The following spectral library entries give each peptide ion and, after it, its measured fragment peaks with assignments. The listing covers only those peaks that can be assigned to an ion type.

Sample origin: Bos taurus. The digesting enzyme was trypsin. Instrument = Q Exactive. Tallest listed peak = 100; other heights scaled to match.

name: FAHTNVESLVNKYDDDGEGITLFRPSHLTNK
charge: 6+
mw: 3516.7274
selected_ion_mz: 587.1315
mz_values: [657.372,173.129,742.425,670.333,102.056,129.103,120.082,571.264,201.124,136.076,606.848,550.306,362.205,110.072,1089.532,868.398,261.157,553.253,886.408,835.457,714.415,187.072,356.173,799.376,1007.999,243.146,840.425,438.585,648.864,999.492,952.539,475.288,713.914,147.113,400.192]
intensity_values: [100,73,62,52,49,49,49,39,33,27,26,23,22,16,15,15,14,14,13,12,12,12,12,12,12,12,11,11,10,9,9,9,9,9,8]
label: ["y11²⁺","internal SL-CO","y13²⁺","b6","imm. E","y1-H2O","imm. F","b5","internal SL","imm. Y","y10²⁺","y9²⁺","y3","imm. H","y19²⁺","b8-H2O","y2","b5-H2O","b8","y15²⁺","y12²⁺ isotope","internal GE","b3","b7","y18²⁺","y2-H2O","y22³⁺","y11³⁺","y11-NH3²⁺","b9","y8","y4","y12²⁺","y1","b7²⁺"]
Estimated confidence: 99%

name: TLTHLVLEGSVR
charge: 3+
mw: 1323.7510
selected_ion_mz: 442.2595
mz_values: [418.242,187.145,547.285,660.369,175.120,239.115,665.400,566.332,872.522,352.199,759.438,215.140,102.056,110.072,453.247,529.275,361.221,647.390,251.151,538.337,451.268,257.162,548.320,274.188,435.237,197.129,158.093,243.135,185.166,505.295,778.484,465.283,213.161,637.404]
intensity_values: [100,85,80,47,38,38,36,35,35,32,30,27,24,22,22,14,12,12,10,9,9,8,8,8,7,7,7,7,6,6,5,5,5,5]
label: ["y4","a2","y5","y6","y1","internal TH","b6","b5","y8","internal LTH","y7","b2","imm. E","imm. H","b4","y5-H2O","y3","b6-H2O","internal HL","a5","internal THLV","y2-NH3","b5-H2O","y2","b4-H2O","b2-H2O","y1-NH3","internal LE","internal LV-CO","y9²⁺","b7","internal LTHL","internal LV","a6"]
Estimated confidence: 99%